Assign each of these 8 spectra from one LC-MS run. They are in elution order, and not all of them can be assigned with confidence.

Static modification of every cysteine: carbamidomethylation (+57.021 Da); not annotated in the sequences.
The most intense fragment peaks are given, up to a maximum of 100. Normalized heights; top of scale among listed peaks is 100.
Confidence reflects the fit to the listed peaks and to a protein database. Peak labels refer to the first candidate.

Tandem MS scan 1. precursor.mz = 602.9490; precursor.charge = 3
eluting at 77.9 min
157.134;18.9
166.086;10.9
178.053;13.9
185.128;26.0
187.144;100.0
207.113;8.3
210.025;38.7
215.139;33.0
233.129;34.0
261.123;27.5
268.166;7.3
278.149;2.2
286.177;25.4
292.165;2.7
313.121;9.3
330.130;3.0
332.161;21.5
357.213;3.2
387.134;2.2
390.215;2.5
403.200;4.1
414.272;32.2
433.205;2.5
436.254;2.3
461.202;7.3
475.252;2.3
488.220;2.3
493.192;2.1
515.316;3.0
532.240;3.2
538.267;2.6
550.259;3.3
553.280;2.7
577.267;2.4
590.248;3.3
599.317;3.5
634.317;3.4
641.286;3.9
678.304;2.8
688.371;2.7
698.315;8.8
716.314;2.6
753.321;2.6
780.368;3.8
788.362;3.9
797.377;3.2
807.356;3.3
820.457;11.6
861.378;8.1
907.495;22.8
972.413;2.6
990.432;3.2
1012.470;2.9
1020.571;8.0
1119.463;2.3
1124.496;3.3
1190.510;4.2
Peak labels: y1 = 166.086, y2 = 313.121, y5 = 698.315, y6 = 861.378, y7 = 990.432, y8 = 1119.463, y9 = 1190.510, b2 = 215.139, b3 = 286.177, b4 = 357.213, b7 = 688.371, y5-64 = 634.317, y7-18 = 972.413, b3-18 = 268.166, b5-18 = 436.254, b6-18 = 599.317, a2 = 187.144, internal AEE = 330.130, internal APY = 332.161, internal AAPY = 403.200, internal PYAE = 461.202, internal YAEE = 493.192, internal PYAEE = 590.248
ID: TLAAPYAEEYKEQM(+15.99)F - 0.99

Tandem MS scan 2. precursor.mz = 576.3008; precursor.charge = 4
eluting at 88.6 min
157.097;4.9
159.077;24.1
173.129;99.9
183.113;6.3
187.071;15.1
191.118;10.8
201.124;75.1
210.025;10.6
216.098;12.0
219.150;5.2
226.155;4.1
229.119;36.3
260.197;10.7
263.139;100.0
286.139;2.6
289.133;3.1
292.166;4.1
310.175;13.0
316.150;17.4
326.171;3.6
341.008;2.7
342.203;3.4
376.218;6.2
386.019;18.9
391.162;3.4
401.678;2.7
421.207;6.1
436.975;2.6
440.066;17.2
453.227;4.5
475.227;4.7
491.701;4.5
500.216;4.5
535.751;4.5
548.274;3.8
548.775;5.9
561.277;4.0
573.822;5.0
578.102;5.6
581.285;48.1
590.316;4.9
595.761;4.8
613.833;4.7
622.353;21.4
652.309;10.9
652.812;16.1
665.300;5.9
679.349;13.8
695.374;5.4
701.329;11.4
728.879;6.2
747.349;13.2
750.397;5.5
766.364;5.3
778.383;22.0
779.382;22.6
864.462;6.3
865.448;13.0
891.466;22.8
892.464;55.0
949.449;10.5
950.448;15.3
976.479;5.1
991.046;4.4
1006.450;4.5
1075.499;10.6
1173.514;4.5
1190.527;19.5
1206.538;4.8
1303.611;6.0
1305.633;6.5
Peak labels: y2 = 310.175, y8 = 1075.499, y9 = 1190.527, y9^2+ = 595.761, y10 = 1303.611, y10^2+ = 652.309, y12^2+ = 766.364, y2-18 = 292.166, y3-18 = 421.207, y10^2+ iso1 = 652.812
ID: LTAQRSIDLLDDTEYKEYK picked at isotope +1 - 0.70; else anything else - 0.30

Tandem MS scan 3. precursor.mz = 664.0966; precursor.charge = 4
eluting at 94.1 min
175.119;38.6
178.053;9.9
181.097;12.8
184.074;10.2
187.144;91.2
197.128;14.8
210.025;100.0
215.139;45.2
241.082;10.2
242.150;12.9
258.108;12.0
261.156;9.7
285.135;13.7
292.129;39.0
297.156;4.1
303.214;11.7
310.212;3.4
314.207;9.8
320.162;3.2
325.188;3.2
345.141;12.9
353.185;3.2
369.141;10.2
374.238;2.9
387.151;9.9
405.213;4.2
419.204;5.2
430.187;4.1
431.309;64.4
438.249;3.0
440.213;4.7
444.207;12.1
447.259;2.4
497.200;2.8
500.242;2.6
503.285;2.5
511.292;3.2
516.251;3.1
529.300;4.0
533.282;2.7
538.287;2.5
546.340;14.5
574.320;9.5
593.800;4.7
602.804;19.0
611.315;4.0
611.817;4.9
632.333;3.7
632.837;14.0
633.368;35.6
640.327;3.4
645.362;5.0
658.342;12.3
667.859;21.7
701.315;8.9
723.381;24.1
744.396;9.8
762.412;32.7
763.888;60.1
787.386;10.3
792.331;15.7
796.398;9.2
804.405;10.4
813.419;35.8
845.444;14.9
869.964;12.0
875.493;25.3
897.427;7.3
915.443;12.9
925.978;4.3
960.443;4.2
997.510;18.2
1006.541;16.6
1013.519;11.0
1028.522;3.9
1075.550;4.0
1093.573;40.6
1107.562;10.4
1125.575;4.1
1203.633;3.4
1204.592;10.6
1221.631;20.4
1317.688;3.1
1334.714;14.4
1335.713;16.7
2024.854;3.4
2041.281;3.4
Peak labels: y1 = 175.119, y2 = 303.214, y3 = 431.309, y4 = 546.340, y5 = 633.368, y6 = 762.412, y7 = 875.493, y7^2+ = 438.249, y8 = 1006.541, y9 = 1093.573, y10 = 1221.631, y10^2+ = 611.315, y11 = 1334.714, y11^2+ = 667.859, y13^2+ = 813.419, y14^2+ = 869.964, b2 = 215.139, b3 = 314.207, b5 = 529.300, b6 = 658.342, b7 = 787.386, b8 = 915.443, b9 = 1028.522, y6-18 = 744.396, y9-18 = 1075.550, y9-18^2+ = 538.287, y10-17 = 1204.592, y10-17^2+ = 602.804, y11-17 = 1317.688, y12-17^2+ = 723.381, b2-18 = 197.128, b5-18 = 511.292, b6-18 = 640.327, b8-18 = 897.427, a2 = 187.144, internal QI = 242.150, internal QE = 258.108, internal YQ = 292.129, internal SQE = 345.141, internal QEE-18 = 369.141, internal QEE = 387.151, internal QIY = 405.213, internal VSQE = 444.207, y10^2+ iso1 = 611.817, y11 iso1 = 1335.713
ID: TIVSQEEQIYQLQSMLESN(+0.98)KKR - 0.95

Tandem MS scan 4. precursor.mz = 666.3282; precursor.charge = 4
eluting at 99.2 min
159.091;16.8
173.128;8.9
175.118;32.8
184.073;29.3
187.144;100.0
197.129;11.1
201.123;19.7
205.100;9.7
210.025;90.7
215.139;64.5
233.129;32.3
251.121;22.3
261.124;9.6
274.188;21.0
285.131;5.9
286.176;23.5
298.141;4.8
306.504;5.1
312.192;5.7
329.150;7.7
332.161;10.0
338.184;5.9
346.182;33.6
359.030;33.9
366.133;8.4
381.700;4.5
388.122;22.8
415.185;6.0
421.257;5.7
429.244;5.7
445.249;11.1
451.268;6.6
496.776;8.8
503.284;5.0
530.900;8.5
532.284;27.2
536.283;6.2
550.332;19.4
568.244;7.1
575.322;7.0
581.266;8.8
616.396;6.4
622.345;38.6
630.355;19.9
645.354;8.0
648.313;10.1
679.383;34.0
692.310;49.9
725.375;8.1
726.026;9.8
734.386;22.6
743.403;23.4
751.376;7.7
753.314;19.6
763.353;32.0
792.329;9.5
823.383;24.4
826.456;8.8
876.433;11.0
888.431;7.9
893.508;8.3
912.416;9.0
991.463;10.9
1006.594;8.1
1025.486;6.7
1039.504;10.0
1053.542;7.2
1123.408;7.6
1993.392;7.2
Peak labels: y1 = 175.118, y2 = 338.184, y3 = 451.268, y4 = 550.332, y5 = 679.383, y7 = 893.508, y8 = 1006.594, b7^2+ = 415.185
ID: MDKTSHEDAKESFM(+15.99)LTIEVLYR picked at isotope +3 - 0.75; else M(+15.99)DKTSHEDAKESFMLTIEVLYR picked at isotope +3 - 0.15
Localization is not certain.

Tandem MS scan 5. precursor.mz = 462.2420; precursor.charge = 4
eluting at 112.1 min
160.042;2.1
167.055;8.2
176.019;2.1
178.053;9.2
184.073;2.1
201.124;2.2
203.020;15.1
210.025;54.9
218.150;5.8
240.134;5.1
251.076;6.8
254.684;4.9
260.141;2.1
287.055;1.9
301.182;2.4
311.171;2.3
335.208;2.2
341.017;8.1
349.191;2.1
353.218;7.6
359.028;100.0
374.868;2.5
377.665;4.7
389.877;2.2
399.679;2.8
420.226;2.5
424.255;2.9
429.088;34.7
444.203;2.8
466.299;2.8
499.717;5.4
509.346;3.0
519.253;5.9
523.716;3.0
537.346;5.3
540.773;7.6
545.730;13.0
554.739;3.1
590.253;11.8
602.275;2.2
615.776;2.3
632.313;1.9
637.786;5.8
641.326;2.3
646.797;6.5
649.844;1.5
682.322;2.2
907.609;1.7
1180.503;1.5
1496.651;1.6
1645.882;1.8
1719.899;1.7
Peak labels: y2 = 218.150, y3 = 349.191, y4 = 420.226, y10^2+ = 590.253, y11^2+ = 646.797, y12^2+ = 682.322, b11^2+ = 649.844, y2-17 = 201.124, y9-18^2+ = 499.717, y11-18^2+ = 637.786, b2-17 = 240.134, b3-17 = 353.218, b4-17 = 466.299, b5-17 = 537.346, b9-18^2+ = 540.773, b11-17^2+ = 641.326
ID: QKLLALYETISQAMKA plus a calcium ion in place of two protons (+37.947 Da), site not determined - 0.40; else anything else - 0.60

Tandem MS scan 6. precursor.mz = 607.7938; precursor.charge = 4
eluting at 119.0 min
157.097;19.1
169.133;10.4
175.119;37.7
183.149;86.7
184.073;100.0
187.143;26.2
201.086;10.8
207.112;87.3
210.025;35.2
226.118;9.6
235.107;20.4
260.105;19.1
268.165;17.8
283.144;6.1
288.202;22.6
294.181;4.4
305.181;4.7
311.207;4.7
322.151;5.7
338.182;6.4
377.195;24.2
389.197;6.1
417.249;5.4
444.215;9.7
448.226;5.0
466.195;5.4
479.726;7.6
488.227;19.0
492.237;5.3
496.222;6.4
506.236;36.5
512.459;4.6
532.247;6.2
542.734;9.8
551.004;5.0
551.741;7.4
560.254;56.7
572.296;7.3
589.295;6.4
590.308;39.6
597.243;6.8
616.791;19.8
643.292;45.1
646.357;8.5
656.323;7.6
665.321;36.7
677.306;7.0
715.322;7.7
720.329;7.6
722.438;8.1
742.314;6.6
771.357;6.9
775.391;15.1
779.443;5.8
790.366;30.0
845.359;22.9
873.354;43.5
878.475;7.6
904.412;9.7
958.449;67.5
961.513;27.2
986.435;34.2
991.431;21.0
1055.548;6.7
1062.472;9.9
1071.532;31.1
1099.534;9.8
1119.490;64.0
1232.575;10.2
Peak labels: y1 = 175.119, y3 = 377.195, y4 = 506.236, y5 = 643.292, y5^2+ = 322.151, y6 = 790.366, y7 = 904.412, y8 = 991.431, y8^2+ = 496.222, y9 = 1062.472, y10 = 1119.490, y10^2+ = 560.254, y11 = 1232.575, y11^2+ = 616.791, y12^2+ = 665.321, b6 = 742.314, b7 = 873.354, b8 = 986.435, b9 = 1099.534, y4-18 = 488.227, y10-17^2+ = 551.741, y12-18^2+ = 656.323, a7 = 845.359, a8 = 958.449, a9 = 1071.532, internal PIG = 268.165
ID: LAMQEFMILPIGASNFHEAMR and a sodium ion in place of a proton (+21.982 Da), position not fixed by the fragments - 0.90

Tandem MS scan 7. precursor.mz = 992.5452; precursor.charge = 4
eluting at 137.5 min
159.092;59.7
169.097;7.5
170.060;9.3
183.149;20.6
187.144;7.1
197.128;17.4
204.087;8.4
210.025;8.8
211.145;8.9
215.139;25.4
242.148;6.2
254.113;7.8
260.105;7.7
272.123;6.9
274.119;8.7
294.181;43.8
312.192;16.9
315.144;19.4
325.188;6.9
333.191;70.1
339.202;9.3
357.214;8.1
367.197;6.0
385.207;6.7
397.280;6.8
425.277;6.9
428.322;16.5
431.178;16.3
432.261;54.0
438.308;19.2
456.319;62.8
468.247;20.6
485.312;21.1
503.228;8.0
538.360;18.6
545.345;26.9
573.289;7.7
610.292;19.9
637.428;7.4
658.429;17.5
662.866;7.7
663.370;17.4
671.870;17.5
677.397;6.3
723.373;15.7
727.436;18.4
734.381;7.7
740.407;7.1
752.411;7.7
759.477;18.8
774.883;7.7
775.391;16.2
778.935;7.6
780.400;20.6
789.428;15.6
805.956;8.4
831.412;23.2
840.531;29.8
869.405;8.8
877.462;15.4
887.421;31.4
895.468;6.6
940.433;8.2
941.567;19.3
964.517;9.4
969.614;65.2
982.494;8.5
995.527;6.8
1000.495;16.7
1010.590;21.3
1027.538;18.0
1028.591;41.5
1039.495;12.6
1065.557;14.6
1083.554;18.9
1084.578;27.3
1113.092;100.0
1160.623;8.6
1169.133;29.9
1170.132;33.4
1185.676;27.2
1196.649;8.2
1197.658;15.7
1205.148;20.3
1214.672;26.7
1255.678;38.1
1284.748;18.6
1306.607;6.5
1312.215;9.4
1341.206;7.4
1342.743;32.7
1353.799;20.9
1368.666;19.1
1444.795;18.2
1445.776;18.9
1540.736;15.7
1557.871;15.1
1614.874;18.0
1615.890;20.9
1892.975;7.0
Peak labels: y2 = 333.191, y3 = 432.261, y4 = 545.345, y5 = 658.429, y6 = 759.477, y8 = 969.614, y8^2+ = 485.312, y10 = 1185.676, y11 = 1284.748, y12 = 1444.795, y13 = 1557.871, y14 = 1614.874, y19^2+ = 1084.578, y19^3+ = 723.373, y20^2+ = 1113.092, y22^2+ = 1205.148, y23^2+ = 1255.678, y24^2+ = 1312.215, b4 = 456.319, b7 = 727.436, b8 = 840.531, b9 = 941.567, b10 = 1028.591, b11 = 1214.672, b12 = 1342.743, b12^2+ = 671.870, b14^2+ = 778.935, b25^2+ = 1341.206, y21-18^2+ = 1160.623, b4-18 = 438.308, b6-17^2+ = 312.192, b10-18 = 1010.590, b11-18 = 1196.649, b11-17 = 1197.658, b12-18^2+ = 662.866, b12-17^2+ = 663.370, b15-17^2+ = 805.956, a4 = 428.322, internal LP-28 = 183.149, internal IT-28 = 187.144, internal IT-18 = 197.128, internal LP = 211.145, internal IT = 215.139, internal QI = 242.148, internal PSS-18 = 254.113, internal CV = 260.105, internal PSS = 272.123, internal SW = 274.119, internal WQ = 315.144, internal LPSS = 385.207, internal ITLP = 425.277, internal TSWQ = 503.228, internal PLTLI = 538.360, internal PSSITS = 573.289, internal PLTLIV = 637.428, Imm-W = 159.092, y14 iso1 = 1615.890
ID: KITLPSSITSWQITAIGLSN(+0.98)THGICVSEPLTLIVWK picked at isotope +2 - 0.90

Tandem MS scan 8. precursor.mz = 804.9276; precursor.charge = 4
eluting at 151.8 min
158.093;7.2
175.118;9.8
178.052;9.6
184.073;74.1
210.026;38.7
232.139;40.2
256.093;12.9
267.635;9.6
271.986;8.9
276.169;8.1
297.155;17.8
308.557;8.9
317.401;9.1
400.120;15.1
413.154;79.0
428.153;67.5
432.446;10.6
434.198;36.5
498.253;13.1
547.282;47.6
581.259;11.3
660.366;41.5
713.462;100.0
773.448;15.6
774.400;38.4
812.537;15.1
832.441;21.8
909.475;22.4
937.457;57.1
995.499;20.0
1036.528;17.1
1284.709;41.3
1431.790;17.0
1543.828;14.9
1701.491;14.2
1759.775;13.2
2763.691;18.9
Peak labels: y1 = 175.118, y2 = 232.139, y4 = 434.198, y5 = 547.282, y6 = 660.366, y7 = 773.448, y1-17 = 158.093, b3-18 = 256.093, internal PAQ = 297.155
ID: EGSNGALHLMSSLIKPAQTTLYELLISDGR picked at isotope +2 - 0.55; else EGSN(+0.98)GALHLMSSLIKPAQTTLYELLISDGR picked at isotope +1 - 0.05; else anything else - 0.40
A deamidated peptide is hard to tell from a heavier isotope of the unmodified one.

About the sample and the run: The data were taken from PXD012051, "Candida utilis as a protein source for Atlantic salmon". The sample originates from Salmo salar. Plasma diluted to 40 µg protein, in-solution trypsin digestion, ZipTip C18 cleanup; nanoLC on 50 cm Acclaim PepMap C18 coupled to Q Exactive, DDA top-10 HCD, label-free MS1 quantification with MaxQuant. Sample conditions: material: blood plasma. Enzymatic digestion was performed using trypsin. Note that the instrument was Q Exactive.